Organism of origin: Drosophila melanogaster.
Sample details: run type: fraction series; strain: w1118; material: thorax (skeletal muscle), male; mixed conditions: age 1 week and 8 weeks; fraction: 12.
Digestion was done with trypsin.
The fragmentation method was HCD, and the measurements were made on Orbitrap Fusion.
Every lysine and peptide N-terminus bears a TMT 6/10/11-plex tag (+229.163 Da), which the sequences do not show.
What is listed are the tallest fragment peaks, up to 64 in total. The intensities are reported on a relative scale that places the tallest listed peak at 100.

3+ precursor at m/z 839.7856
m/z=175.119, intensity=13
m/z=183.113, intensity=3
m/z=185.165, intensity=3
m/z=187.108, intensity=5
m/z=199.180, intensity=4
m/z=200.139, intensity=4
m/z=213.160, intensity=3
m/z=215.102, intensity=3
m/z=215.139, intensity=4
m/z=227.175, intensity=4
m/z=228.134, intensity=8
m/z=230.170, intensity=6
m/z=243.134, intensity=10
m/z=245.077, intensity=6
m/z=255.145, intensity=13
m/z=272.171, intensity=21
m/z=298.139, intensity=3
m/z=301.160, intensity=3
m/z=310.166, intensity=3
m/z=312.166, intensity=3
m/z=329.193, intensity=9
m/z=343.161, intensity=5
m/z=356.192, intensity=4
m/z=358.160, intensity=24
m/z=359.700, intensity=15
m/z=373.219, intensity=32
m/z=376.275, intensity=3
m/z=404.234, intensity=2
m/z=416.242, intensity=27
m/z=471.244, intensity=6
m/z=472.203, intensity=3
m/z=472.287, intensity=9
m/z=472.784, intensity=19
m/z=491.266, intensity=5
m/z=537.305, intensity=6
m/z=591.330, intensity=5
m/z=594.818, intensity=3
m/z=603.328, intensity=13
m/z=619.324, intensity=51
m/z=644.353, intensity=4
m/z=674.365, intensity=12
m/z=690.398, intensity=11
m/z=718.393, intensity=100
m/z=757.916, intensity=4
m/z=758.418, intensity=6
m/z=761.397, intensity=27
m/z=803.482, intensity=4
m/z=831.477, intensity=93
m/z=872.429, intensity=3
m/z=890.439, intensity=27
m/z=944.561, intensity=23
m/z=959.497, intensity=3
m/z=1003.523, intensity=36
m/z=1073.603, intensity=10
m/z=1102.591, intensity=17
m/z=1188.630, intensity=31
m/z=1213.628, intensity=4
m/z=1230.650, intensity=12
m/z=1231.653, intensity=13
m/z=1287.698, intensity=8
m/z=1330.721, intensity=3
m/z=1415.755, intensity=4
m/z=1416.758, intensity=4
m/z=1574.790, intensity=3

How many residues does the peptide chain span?
21 residues.

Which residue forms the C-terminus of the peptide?
The residue is arginine (R).

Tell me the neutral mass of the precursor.
It comes to 2516.335 Da, via (m/z − 1.00728) × 3.

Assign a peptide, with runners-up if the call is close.
SSSQVIIEDVQVLESAMVTPR, confident, 99%

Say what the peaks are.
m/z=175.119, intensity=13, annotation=y1
m/z=183.113, intensity=3, annotation=?
m/z=185.165, intensity=3, annotation=internal VI-28
m/z=187.108, intensity=5, annotation=internal DV-28
m/z=199.180, intensity=4, annotation=internal II-28
m/z=200.139, intensity=4, annotation=?
m/z=213.160, intensity=3, annotation=internal VI
m/z=215.102, intensity=3, annotation=internal DV
m/z=215.139, intensity=4, annotation=internal IE-28
m/z=227.175, intensity=4, annotation=internal II
m/z=228.134, intensity=8, annotation=y4-17^2
m/z=230.170, intensity=6, annotation=whole tag
m/z=243.134, intensity=10, annotation=internal IE
m/z=245.077, intensity=6, annotation=internal ED
m/z=255.145, intensity=13, annotation=y2-17
m/z=272.171, intensity=21, annotation=y2
m/z=298.139, intensity=3, annotation=?
m/z=301.160, intensity=3, annotation=?
m/z=310.166, intensity=3, annotation=?
m/z=312.166, intensity=3, annotation=?
m/z=329.193, intensity=9, annotation=?
m/z=343.161, intensity=5, annotation=internal DVQ
m/z=356.192, intensity=4, annotation=y3-17
m/z=358.160, intensity=24, annotation=internal IED
m/z=359.700, intensity=15, annotation=?
m/z=373.219, intensity=32, annotation=y3
m/z=376.275, intensity=3, annotation=?
m/z=404.234, intensity=2, annotation=b2
m/z=416.242, intensity=27, annotation=?
m/z=471.244, intensity=6, annotation=internal IIED
m/z=472.203, intensity=3, annotation=internal EDVQ
m/z=472.287, intensity=9, annotation=y4
m/z=472.784, intensity=19, annotation=?
m/z=491.266, intensity=5, annotation=b3
m/z=537.305, intensity=6, annotation=?
m/z=591.330, intensity=5, annotation=a4
m/z=594.818, intensity=3, annotation=?
m/z=603.328, intensity=13, annotation=y5
m/z=619.324, intensity=51, annotation=b4
m/z=644.353, intensity=4, annotation=?
m/z=674.365, intensity=12, annotation=y6
m/z=690.398, intensity=11, annotation=a5
m/z=718.393, intensity=100, annotation=b5
m/z=757.916, intensity=4, annotation=?
m/z=758.418, intensity=6, annotation=?
m/z=761.397, intensity=27, annotation=y7
m/z=803.482, intensity=4, annotation=a6
m/z=831.477, intensity=93, annotation=b6
m/z=872.429, intensity=3, annotation=y8-18
m/z=890.439, intensity=27, annotation=y8
m/z=944.561, intensity=23, annotation=b7
m/z=959.497, intensity=3, annotation=?
m/z=1003.523, intensity=36, annotation=y9
m/z=1073.603, intensity=10, annotation=b8
m/z=1102.591, intensity=17, annotation=y10
m/z=1188.630, intensity=31, annotation=b9
m/z=1213.628, intensity=4, annotation=y11-17
m/z=1230.650, intensity=12, annotation=y11
m/z=1231.653, intensity=13, annotation=y11 isotope
m/z=1287.698, intensity=8, annotation=b10
m/z=1330.721, intensity=3, annotation=?
m/z=1415.755, intensity=4, annotation=b11
m/z=1416.758, intensity=4, annotation=b11 isotope
m/z=1574.790, intensity=3, annotation=?

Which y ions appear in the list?
y1, y2, y3, y4, y5, y6, y7, y8, y9, y10 and y11.

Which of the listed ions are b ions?
b2, b3, b4, b5, b6, b7, b8, b9, b10 and b11.